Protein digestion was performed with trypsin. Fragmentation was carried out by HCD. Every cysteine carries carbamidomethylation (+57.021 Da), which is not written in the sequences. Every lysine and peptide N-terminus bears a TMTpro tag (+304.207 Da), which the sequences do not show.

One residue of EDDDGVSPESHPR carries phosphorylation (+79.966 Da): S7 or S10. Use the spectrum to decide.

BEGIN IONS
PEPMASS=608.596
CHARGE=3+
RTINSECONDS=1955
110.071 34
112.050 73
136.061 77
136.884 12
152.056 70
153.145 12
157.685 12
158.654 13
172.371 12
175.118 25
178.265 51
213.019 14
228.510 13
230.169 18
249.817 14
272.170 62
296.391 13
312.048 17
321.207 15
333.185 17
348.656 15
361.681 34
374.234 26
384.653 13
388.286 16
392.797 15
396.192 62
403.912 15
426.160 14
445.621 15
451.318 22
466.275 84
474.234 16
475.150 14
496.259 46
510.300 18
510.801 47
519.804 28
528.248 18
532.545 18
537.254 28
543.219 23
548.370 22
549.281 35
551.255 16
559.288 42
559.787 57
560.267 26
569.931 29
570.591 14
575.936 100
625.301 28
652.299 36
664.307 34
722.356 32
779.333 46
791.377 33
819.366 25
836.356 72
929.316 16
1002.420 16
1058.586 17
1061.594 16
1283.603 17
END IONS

Ion evidence (y6(2+) at 361.681, y4 at 496.259 and y6 at 722.356) fits S7, not S10. Assigned site S7: EDDDGVS(ph)PESHPR.

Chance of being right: 99%
Peaks accounted for:
110.071 imm(H)
175.118 y1
272.170 y2
361.681 y6(2+)
396.192 y7-H3PO4(2+)
474.234 y9-H3PO4(2+)
496.259 y4
549.281 b2
575.936 precursor-H3PO4(3+)
625.301 y5
664.307 b3
722.356 y6
779.333 b4
791.377 y7-H3PO4
836.356 b5